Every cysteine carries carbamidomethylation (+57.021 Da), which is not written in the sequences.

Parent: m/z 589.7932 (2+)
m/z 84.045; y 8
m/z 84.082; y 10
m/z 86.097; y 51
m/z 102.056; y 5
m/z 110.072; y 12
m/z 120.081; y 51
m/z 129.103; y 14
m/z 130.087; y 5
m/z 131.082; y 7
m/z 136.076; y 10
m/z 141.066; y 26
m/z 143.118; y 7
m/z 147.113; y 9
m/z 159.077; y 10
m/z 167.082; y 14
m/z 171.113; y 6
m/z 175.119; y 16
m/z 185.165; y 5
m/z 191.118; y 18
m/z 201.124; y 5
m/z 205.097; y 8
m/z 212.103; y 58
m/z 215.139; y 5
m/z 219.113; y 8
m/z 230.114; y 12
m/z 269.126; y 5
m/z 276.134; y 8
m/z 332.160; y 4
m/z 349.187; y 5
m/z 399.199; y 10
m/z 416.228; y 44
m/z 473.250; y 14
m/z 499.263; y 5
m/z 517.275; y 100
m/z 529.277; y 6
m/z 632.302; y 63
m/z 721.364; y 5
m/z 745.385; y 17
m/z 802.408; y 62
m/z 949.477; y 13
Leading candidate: GTAFGLN[Deamidated]TPGSR (confidence 99%)
Modifications: deamidation on N7 | Elemental formula: C50H79N15O18 | Backbone bonds with an ion: 8 of 11
Assignments:
mz,ion
86.097,imm(L/I)
120.081,imm(F)
131.082,a2
141.066,b2-H2O
143.118,int GL-CO
159.077,b2
171.113,int GL
175.119,y1
191.118,int AF-CO
205.097,int FG
212.103,b3-H2O
219.113,int AF
230.114,b3
276.134,int AFG
399.199,y4-NH3
416.228,y4
499.263,y5-H2O
517.275,y5
529.277,b6-H2O
632.302,y6
745.385,y7
802.408,y8
949.477,y9

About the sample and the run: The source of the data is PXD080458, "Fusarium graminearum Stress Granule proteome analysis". This sample is of Fusarium graminearum origin. Conditions of this sample: extract: stress granule-enriched fraction. For digestion, trypsin was used. Spectra from Q Exactive.